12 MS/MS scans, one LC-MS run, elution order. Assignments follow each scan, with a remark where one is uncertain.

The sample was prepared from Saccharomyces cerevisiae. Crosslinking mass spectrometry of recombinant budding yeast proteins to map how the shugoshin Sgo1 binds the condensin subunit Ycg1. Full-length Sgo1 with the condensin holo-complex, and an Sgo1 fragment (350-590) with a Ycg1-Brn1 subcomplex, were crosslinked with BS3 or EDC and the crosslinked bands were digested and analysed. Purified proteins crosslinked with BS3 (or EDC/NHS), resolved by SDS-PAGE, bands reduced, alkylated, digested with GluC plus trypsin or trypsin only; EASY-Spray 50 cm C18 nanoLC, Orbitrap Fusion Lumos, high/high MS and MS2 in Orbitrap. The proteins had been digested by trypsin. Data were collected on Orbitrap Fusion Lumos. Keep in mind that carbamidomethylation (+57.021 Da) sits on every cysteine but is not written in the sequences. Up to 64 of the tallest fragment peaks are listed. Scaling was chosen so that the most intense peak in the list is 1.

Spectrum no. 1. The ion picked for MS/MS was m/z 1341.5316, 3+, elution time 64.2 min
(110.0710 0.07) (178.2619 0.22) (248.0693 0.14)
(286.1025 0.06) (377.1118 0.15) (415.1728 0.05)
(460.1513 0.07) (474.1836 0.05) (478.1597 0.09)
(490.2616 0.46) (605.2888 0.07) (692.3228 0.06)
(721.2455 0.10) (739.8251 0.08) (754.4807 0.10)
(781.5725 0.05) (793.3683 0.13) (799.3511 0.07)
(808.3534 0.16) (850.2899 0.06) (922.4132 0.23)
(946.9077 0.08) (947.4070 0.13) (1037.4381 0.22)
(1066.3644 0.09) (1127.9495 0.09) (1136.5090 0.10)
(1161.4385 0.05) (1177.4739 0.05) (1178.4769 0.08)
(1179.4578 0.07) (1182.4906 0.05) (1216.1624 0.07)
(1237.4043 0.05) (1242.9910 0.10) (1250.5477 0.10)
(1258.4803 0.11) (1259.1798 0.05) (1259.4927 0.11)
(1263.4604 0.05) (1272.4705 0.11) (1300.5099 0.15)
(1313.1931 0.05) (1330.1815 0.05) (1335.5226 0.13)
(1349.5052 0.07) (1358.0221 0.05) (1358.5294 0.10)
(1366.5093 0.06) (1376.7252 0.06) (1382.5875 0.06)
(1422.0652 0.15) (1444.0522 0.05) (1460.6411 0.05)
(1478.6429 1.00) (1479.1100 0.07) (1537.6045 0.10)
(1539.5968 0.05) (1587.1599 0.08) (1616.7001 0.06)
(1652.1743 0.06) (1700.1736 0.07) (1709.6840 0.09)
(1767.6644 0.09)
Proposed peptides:
1. SCETQDESEIKDDETSCDNYHPMNVDETSDEVSR at M+1 [99%]
Assigned peaks: 1478.6429: y13; 490.2616: y4; 922.4132: y8; 1037.4381: y9; 808.3534: y14^2; 1422.0652: y24^2; 377.1118: b3; 1300.5099: y22^2; 248.0693: b2; 1335.5226: precursor-NH3^3; 793.3683: y7; 947.4070: y16^2 isotope; 1272.4705: b21^2; 721.2455: b6; 1537.6045: b13; 1358.5294: y23^2 isotope; 1250.5477: y11; 1242.9910: y21^2; 1136.5090: y10; 1127.9495: y19^2; 1066.3644: b9; 478.1597: b4; 739.8251: y13^2; 1178.4769: y20^2; 946.9077: y16^2; 110.0710: immonium H; 605.2888: y5; 799.3511: y14-H2O^2; 1179.4578: b10; 460.1513: b4-H2O; 1349.5052: y23-NH3^2; 692.3228: y6; 850.2899: b7; 1263.4604: b21-H2O^2; 474.1836: int. ETQD; 415.1728: int. NYH; 1358.0221: y23^2; 1161.4385: b10-H2O; 1460.6411: y13-H2O

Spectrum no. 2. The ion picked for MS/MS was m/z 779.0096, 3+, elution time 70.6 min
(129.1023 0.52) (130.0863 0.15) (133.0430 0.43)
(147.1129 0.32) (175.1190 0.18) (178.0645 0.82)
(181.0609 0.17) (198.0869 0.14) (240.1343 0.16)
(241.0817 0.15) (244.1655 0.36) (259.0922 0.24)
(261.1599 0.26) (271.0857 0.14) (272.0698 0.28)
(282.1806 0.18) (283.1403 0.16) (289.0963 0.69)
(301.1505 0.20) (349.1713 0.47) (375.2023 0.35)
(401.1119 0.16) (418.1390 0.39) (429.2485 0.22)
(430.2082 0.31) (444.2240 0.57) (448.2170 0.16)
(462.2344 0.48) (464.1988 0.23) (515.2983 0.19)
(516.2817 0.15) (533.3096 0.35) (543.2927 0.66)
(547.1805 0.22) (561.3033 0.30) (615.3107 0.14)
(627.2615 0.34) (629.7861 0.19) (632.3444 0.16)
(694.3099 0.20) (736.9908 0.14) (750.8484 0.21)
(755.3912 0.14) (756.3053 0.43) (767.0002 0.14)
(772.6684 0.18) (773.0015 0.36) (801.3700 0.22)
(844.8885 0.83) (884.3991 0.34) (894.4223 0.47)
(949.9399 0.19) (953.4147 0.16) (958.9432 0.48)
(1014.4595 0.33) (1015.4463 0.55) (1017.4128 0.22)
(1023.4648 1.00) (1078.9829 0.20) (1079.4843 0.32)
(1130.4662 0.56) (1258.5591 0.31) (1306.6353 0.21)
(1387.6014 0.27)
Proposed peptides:
1. CQEEVSTIEKDMKEYDSDK at M+1 [99%]
Assigned peaks: 1023.4648: y17^2; 844.8885: y14^2; 289.0963: b2; 1130.4662: y9; 1015.4463: y8; 129.1023: y1-H2O; 958.9432: y16^2; 349.1713: y3; 894.4223: y15^2; 756.3053: y6; 133.0430: a1; 418.1390: b3; 773.0015: precursor-NH3^3; 884.3991: y7; 627.2615: y5; 1014.4595: y17-H2O^2; 147.1129: y1; 1079.4843: y18-NH3^2 isotope; 1258.5591: y10; 272.0698: b2-NH3; 1387.6014: y11; 259.0922: int. EE; 464.1988: y4; 547.1805: b4; 801.3700: y13^2; 750.8484: y12^2; 694.3099: y11^2; 1078.9829: y18-NH3^2; 949.9399: y16-H2O^2; 629.7861: y10^2; 772.6684: precursor-H2O^3; 401.1119: b3-NH3; 241.0817: int. EE-H2O; 130.0863: y1-NH3; 271.0857: b2-H2O

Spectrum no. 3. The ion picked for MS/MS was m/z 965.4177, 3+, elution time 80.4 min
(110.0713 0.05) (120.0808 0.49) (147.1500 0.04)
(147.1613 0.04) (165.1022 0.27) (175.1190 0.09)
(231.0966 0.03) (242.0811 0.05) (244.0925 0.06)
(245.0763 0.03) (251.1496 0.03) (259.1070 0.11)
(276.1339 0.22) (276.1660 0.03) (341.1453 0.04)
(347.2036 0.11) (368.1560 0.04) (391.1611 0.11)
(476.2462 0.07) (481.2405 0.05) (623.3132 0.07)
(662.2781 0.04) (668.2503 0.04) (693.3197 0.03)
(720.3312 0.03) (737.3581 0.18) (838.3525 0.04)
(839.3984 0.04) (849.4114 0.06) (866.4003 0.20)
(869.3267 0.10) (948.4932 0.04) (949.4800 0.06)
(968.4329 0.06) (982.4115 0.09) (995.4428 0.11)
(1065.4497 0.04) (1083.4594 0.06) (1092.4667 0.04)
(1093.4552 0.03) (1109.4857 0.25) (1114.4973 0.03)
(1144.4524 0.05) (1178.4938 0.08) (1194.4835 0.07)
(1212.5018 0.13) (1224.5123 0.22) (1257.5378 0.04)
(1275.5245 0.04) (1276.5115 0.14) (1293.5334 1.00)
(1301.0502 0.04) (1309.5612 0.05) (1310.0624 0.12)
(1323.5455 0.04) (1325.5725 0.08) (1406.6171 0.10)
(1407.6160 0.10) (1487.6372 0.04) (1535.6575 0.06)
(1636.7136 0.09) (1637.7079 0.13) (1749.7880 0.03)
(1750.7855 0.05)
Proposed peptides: unknown

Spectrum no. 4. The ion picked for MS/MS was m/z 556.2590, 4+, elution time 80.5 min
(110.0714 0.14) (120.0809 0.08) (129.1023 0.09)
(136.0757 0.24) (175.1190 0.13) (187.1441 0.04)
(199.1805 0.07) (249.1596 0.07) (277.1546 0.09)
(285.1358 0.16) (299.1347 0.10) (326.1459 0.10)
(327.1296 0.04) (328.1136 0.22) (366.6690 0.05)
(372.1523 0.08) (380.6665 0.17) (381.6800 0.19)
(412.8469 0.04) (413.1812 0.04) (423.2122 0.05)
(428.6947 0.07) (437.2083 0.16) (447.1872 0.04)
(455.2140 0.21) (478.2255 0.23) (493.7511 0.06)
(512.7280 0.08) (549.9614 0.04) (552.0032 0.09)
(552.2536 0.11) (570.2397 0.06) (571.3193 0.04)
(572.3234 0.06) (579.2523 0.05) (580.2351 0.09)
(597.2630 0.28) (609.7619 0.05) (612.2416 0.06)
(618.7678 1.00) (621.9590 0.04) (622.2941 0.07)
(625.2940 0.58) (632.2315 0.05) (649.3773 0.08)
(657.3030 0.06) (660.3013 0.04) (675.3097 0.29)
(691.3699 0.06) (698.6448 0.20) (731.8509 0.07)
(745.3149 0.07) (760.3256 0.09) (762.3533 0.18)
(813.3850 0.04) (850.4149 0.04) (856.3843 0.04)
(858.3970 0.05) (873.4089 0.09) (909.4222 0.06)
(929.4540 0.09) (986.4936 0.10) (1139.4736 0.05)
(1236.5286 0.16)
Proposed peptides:
1. KN[+0.9840]DTHYLLPDDFHFSTDR [95%]
Assigned peaks: 618.7678: y10^2; 625.2940: y5; 675.3097: y11^2; 597.2630: b5; 136.0757: immonium Y; 478.2255: y4; 328.1136: int. PDD; 455.2140: y7^2; 698.6448: y17^3; 381.6800: y6^2; 762.3533: y6; 380.6665: b6^2; 1236.5286: y10; 437.2083: b7^2; 285.1358: int. FH; 110.0714: immonium H; 175.1190: y1; 552.2536: precursor-NH3^4 isotope; 299.1347: b5^2; 986.4936: b8; 760.3256: b6; 552.0032: precursor-NH3^4; 277.1546: int. YL; 873.4089: b7; 580.2351: b5-NH3; 512.7280: y8^2; 120.0809: immonium F; 372.1523: b6-NH3^2; 249.1596: int. YL-CO; 731.8509: y12^2; 622.2941: y15^3 isotope; 428.6947: b7-NH3^2; 612.2416: int. PDDFH; 657.3030: b11^2; 570.2397: y9^2; 909.4222: y7; 493.7511: b8^2; 1139.4736: y9; 609.7619: y10-H2O^2; 579.2523: b5-H2O; 813.3850: y13^2; 621.9590: y15^3; 856.3843: b7-NH3; 660.3013: y16^3; 413.1812: y10^3 isotope; 412.8469: y10^3

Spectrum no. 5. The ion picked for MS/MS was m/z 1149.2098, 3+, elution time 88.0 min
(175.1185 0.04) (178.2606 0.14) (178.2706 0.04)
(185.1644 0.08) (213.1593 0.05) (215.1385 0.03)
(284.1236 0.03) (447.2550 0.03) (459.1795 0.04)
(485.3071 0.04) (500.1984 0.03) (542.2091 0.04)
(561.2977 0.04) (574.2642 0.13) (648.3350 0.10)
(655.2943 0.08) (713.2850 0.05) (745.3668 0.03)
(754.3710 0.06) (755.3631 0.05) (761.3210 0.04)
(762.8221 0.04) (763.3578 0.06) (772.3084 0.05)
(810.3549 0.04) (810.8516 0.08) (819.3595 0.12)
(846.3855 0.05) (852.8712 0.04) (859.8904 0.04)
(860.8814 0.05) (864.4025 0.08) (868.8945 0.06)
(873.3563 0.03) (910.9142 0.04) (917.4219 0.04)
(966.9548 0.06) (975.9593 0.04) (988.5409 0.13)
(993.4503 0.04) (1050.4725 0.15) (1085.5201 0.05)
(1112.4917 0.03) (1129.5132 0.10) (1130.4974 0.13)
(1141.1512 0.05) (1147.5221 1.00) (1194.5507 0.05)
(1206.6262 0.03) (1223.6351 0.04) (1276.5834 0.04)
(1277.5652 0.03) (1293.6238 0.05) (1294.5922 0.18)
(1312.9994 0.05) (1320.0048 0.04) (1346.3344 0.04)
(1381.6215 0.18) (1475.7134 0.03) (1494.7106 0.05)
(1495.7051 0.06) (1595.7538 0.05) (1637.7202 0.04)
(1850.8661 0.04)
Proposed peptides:
1. VLNGTEQNNSHVNDDVLTLSFPGETDSNATQK at M+1 [99%]
Assigned peaks: 1147.5221: y11; 1294.5922: y12; 1381.6215: y13; 1050.4725: y10; 574.2642: y11^2; 1130.4974: y11-NH3; 819.3595: b15^2; 648.3350: y6; 1129.5132: y11-H2O; 864.4025: y8; 810.8516: b15-NH3^2; 185.1644: a2; 1495.7051: y14 isotope; 966.9548: b18-H2O^2; 763.3578: y7; 868.8945: b16^2; 1494.7106: y14; 846.3855: y8-H2O; 213.1593: b2; 1595.7538: y15; 1194.5507: b11; 1293.6238: b12; 561.2977: y5; 859.8904: b16-H2O^2; 1637.7202: b15; 993.4503: y9; 1276.5834: b12-NH3; 810.3549: b15-H2O^2; 975.9593: b18^2; 284.1236: int. PGE; 500.1984: int. PGETD; 447.2550: y4; 215.1385: int. LT; 1277.5652: y12-NH3

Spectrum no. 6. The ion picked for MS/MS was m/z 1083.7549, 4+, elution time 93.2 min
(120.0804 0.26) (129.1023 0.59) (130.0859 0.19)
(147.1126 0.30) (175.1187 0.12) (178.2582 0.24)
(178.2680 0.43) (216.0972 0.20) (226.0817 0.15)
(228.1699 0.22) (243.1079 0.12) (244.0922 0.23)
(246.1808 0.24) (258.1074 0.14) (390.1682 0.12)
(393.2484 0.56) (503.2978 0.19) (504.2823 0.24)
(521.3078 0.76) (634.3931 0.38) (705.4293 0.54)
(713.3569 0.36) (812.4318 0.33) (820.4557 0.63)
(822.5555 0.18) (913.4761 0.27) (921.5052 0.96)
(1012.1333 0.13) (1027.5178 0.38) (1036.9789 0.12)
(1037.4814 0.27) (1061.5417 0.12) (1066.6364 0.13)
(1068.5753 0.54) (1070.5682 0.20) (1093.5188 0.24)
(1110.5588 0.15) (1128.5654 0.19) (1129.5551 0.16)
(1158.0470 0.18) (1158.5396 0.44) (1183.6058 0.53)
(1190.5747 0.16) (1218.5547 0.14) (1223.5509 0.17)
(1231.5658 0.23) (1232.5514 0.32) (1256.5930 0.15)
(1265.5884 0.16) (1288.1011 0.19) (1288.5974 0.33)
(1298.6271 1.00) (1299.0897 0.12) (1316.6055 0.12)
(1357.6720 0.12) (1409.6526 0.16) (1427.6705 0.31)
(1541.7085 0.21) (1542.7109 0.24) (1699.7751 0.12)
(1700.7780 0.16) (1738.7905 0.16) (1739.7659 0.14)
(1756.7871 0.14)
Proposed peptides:
1. VKNQGADVTNTTQDNGGDKELEM[+15.9949]IGGTNEDDFTDAIQFVK at M+1 [99%]
Assigned peaks: 1298.6271: y11; 921.5052: y8; 521.3078: y4; 820.4557: y7; 129.1023: y1-H2O; 393.2484: y3; 705.4293: y6; 1068.5753: y9; 1183.6058: y10; 1158.5396: b22^2 isotope; 1027.5178: b10; 634.3931: y5; 713.3569: b7; 1288.5974: b24^2 isotope; 812.4318: b8; 1427.6705: y12; 147.1126: y1; 913.4761: b9; 1037.4814: b20^2 isotope; 120.0804: immonium F; 504.2823: y4-NH3; 1542.7109: y13 isotope; 1093.5188: b21^2; 246.1808: y2; 1231.5658: b23^2; 244.0922: int. QD; 228.1699: b2; 1541.7085: y13; 216.0972: int. TN; 130.0859: y1-NH3; 1288.1011: b24^2; 503.2978: y4-H2O; 1128.5654: b11; 1158.0470: b22^2; 1700.7780: b17; 1409.6526: y12-H2O; 1738.7905: y16-H2O; 1110.5588: b11-H2O; 1739.7659: y16-NH3; 1756.7871: y16; 243.1079: int. NQ; 390.1682: int. LEM[+15.9949]; 1699.7751: y15; 1316.6055: b25^2; 1357.6720: b13; 1036.9789: b20^2

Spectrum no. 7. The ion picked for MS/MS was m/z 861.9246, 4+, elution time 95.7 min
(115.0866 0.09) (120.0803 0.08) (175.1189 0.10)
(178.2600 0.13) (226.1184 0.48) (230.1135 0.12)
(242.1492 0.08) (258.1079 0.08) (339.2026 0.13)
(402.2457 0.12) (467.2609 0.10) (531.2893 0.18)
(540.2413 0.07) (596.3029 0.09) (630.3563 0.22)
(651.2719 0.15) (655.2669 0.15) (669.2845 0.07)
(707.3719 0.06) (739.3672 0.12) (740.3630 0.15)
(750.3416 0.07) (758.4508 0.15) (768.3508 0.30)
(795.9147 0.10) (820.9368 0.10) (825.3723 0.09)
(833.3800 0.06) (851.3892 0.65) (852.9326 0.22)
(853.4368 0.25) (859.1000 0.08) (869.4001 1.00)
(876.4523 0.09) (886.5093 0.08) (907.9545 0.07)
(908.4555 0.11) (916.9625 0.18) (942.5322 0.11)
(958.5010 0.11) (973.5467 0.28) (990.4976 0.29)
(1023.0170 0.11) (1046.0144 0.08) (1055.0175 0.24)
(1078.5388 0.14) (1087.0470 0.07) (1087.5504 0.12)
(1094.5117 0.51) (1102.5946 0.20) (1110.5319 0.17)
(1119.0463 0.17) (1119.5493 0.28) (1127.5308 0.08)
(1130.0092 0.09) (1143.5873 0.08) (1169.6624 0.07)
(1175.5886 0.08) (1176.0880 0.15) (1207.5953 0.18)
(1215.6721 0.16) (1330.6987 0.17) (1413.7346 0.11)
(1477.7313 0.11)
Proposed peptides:
1. TVSHDDLTPQIQEFQNLM[+15.9949]DLESQKVENIR at M+1 [99%]
Assigned peaks: 869.4001: b8; 851.3892: b8-H2O; 1094.5117: b10; 226.1184: int. PQ; 768.3508: b7; 990.4976: y16^2; 1119.5493: y18^2 isotope; 973.5467: y8; 853.4368: y14^2 isotope; 1055.0175: y17^2; 852.9326: y14^2; 630.3563: y5; 1102.5946: y9; 531.2893: y4; 1207.5953: b11; 916.9625: y15^2; 1330.6987: y11; 1119.0463: y18^2; 1110.5319: y18-NH3^2; 1215.6721: y10; 758.4508: y6; 655.2669: b6; 1176.0880: y19^2 isotope; 339.2026: int. PQI; 739.3672: y12^2; 402.2457: y3; 230.1135: int. QE-CO; 1087.5504: y18-CH4SO^2 isotope; 908.4555: y15-NH3^2; 1413.7346: y12-CH4SO; 1023.0170: y17-CH4SO^2; 1477.7313: y12; 958.5010: y16-CH4SO^2; 795.9147: y13^2; 175.1189: y1; 467.2609: int. PQIQ; 820.9368: y14-CH4SO^2; 596.3029: int. PQIQE; 1046.0144: y17-H2O^2; 242.1492: int. QI; 1175.5886: y19^2; 1143.5873: y19-CH4SO^2; 859.1000: y21^3; 120.0803: immonium F; 886.5093: y7; 258.1079: int. QE; 1087.0470: y18-CH4SO^2; 750.3416: b7-H2O; 907.9545: y15-H2O^2; 540.2413: b5; 707.3719: y12-CH4SO^2

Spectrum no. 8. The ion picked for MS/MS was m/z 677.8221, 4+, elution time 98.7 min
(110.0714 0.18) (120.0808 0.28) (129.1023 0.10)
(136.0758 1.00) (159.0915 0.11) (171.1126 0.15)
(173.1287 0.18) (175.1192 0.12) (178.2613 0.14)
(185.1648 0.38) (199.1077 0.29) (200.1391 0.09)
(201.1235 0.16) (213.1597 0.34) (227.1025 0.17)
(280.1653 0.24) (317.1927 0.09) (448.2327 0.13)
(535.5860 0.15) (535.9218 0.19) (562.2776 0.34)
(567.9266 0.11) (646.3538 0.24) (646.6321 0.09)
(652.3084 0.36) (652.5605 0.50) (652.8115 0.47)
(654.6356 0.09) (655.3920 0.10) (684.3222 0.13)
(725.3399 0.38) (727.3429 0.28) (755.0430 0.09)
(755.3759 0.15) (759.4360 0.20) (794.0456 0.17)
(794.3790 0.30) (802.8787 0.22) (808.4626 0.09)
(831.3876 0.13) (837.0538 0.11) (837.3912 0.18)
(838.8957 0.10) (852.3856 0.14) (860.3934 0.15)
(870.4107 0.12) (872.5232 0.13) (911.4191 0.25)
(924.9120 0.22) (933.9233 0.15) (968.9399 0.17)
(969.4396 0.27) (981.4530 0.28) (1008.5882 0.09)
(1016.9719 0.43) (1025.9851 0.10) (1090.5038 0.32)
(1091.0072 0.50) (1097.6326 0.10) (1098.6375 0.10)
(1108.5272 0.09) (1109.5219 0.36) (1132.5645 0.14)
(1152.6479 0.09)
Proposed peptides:
1. TPESLFALEDMRDKYWYNMAAR at M+1 [99%]
Assigned peaks: 136.0758: immonium Y; 1091.0072: y17^2 isotope; 652.5605: y21^4 isotope; 652.8115: y21^4 2nd isotope; 1016.9719: y16^2; 725.3399: y6; 652.3084: y21^4; 562.2776: y5; 1090.5038: y17^2; 794.3790: y19^3 isotope; 199.1077: b2; 727.3429: y17^3; 981.4530: y15^2; 120.0808: immonium F; 911.4191: y7; 802.8787: y12^2; 924.9120: y14^2; 535.9218: y12^3 isotope; 837.3912: y20^3 isotope; 173.1287: int. SL-CO; 227.1025: int. PE; 794.0456: y19^3; 201.1235: int. SL; 535.5860: y12^3; 860.3934: y13^2; 171.1126: a2; 448.2327: y4; 175.1192: y1; 159.0915: immonium W; 837.0538: y20^3; 654.6356: y15^3; 317.1927: y3

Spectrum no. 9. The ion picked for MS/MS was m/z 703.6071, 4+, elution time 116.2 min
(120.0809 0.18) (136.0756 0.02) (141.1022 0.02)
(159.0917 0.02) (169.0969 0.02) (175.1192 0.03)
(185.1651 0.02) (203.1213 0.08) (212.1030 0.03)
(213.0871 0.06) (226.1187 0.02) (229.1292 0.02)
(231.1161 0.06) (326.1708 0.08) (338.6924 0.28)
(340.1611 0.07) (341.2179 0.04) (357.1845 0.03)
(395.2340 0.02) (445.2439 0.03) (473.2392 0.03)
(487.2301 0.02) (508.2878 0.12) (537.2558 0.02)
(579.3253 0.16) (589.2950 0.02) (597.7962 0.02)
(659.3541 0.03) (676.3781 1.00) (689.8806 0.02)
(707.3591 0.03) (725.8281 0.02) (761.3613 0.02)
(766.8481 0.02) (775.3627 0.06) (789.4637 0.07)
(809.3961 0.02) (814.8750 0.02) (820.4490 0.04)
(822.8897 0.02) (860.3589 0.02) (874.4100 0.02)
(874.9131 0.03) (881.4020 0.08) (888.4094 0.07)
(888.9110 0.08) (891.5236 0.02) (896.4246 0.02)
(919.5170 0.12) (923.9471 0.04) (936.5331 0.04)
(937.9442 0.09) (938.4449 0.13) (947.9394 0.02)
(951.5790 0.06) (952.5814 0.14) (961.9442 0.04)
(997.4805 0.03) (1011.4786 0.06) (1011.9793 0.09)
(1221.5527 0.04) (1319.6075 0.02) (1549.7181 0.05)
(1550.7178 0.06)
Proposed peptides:
1. MVYDDVHKEWFVPDLFLPAGIYR at M+1 [99%]
Assigned peaks: 676.3781: y6; 338.6924: y6^2; 120.0809: immonium F; 579.3253: y5; 938.4449: b15^2 isotope; 508.2878: y4; 937.9442: b15^2; 1011.9793: b16^2 isotope; 881.4020: b14^2; 203.1213: a2; 326.1708: int. PDL; 789.4637: y7; 775.3627: b12^2; 1011.4786: b16^2; 1550.7178: b12 isotope; 213.0871: int. PD; 231.1161: b2; 1549.7181: b12; 936.5331: y8; 473.2392: int. PDLF; 175.1192: y1; 659.3541: y6-NH3; 141.1022: int. PA-CO; 169.0969: int. PA; 860.3589: b7; 395.2340: y7^2; 136.0756: immonium Y; 725.8281: b11^2; 226.1187: int. PAG; 766.8481: b12-NH3^2; 159.0917: immonium W

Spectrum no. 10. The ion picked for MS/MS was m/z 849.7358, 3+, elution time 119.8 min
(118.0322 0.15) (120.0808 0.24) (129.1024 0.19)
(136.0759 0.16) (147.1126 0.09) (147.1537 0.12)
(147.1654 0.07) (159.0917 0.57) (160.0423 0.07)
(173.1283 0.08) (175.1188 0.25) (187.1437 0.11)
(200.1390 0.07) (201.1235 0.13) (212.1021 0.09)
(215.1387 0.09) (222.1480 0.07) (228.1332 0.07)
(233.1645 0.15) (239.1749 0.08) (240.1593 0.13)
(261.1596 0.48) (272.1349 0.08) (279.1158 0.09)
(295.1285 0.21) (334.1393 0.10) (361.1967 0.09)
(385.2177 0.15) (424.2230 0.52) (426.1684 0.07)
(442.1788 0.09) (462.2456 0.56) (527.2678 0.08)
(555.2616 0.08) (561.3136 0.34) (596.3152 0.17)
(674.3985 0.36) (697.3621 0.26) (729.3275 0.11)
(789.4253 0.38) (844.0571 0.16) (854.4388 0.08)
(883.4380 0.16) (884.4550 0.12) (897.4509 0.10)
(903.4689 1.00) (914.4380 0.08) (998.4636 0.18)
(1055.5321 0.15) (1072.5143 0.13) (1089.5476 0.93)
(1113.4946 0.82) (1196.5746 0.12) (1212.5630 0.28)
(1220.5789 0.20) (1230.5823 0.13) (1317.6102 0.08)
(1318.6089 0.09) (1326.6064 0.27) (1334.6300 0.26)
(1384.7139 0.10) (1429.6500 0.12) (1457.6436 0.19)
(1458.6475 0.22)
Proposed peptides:
1. DRLPNTWDDVNMWNDLVTWR at M+1 [99%]
Assigned peaks: 903.4689: y7; 1089.5476: y8; 1113.4946: b9; 159.0917: immonium W; 462.2456: y3; 789.4253: y6; 674.3985: y5; 561.3136: y4; 1212.5630: b10; 1326.6064: b11; 1334.6300: y10; 697.3621: b6; 175.1188: y1; 1458.6475: b12 isotope; 1220.5789: y9; 1457.6436: b12; 998.4636: b8; 596.3152: b5; 883.4380: b7; 385.2177: b3; 1072.5143: y8-NH3; 201.1235: int. VT; 1429.6500: a12; 729.3275: b12^2; 212.1021: int. PN; 361.1967: y2; 1318.6089: y10-NH3 isotope; 272.1349: b2; 1317.6102: y10-NH3; 173.1283: int. VT-CO

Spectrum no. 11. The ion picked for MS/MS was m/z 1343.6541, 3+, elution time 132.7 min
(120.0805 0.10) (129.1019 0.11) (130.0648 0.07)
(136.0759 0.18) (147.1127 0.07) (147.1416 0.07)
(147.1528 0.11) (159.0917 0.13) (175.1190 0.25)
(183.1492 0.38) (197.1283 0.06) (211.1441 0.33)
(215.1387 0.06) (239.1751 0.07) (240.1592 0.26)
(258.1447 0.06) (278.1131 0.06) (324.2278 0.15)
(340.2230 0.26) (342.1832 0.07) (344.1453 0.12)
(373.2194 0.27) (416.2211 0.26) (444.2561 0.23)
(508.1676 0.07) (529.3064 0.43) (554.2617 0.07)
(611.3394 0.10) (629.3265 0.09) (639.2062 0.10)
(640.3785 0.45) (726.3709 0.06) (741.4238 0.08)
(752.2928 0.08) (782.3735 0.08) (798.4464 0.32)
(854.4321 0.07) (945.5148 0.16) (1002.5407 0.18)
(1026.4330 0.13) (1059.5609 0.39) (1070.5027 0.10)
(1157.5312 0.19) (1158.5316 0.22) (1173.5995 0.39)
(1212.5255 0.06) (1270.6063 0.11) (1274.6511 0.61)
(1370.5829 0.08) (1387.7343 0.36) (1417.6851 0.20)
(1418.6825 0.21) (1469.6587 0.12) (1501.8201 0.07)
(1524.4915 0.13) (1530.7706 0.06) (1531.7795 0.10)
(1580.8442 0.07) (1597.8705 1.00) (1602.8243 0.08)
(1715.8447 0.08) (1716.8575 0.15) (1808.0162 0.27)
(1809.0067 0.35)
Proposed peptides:
1. YFKDLDEDWSAVIDDYNMPIPILTNGGFGTPVAPTR at M+1 [98%]
Assigned peaks: 1597.8705: y16; 1274.6511: y13; 640.3785: y6; 1059.5609: y11; 1173.5995: y12; 183.1492: int. PI-CO; 1387.7343: y14; 1809.0067: y18 isotope; 211.1441: int. PI; 798.4464: y8; 373.2194: y3; 1808.0162: y18; 175.1190: y1; 444.2561: y4; 136.0759: immonium Y; 1002.5407: y10; 945.5148: y9; 324.2278: int. IPI; 159.0917: immonium W; 1026.4330: b8; 344.1453: int. DLD; 1469.6587: b12; 120.0805: immonium F; 782.3735: b6; 741.4238: y7; 1370.5829: b11; 508.1676: int. DDYN; 342.1832: int. MPI; 554.2617: b4; 1580.8442: y16-NH3; 215.1387: int. LT; 278.1131: int. YN; 1212.5255: b9; 258.1447: int. SAV; 197.1283: int. PV

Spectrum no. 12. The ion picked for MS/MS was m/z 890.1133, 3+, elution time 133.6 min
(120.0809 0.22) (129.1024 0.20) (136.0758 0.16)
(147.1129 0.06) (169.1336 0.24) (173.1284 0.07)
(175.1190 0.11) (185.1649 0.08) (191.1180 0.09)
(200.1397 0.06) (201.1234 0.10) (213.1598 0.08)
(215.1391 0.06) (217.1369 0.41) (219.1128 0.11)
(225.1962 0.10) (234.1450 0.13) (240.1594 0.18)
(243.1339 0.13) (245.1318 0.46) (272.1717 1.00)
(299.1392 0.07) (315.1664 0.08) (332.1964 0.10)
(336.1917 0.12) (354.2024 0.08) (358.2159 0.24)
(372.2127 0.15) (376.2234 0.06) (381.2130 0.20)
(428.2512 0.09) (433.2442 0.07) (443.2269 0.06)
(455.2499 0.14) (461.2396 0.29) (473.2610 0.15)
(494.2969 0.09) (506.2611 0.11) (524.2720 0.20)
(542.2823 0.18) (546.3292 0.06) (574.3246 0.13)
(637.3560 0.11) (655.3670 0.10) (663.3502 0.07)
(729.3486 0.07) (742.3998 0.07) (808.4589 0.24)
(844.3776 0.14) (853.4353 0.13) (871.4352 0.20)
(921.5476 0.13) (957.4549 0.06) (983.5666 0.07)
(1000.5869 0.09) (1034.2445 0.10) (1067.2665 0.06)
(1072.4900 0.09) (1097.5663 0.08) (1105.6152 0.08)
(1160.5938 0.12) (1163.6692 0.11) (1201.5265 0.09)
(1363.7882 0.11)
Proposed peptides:
1. AFIEIPLSYIATFEDIDNDLDPR at M+1 [99%]
Assigned peaks: 272.1717: y2; 461.2396: b4; 120.0809: immonium F; 136.0758: immonium Y; 844.3776: y7; 574.3246: b5; 219.1128: b2; 175.1190: y1; 332.1964: b3; 1072.4900: y9; 191.1180: a2; 1201.5265: y10; 729.3486: y6; 433.2442: a4; 443.2269: b4-H2O; 546.3292: a5; 957.4549: y8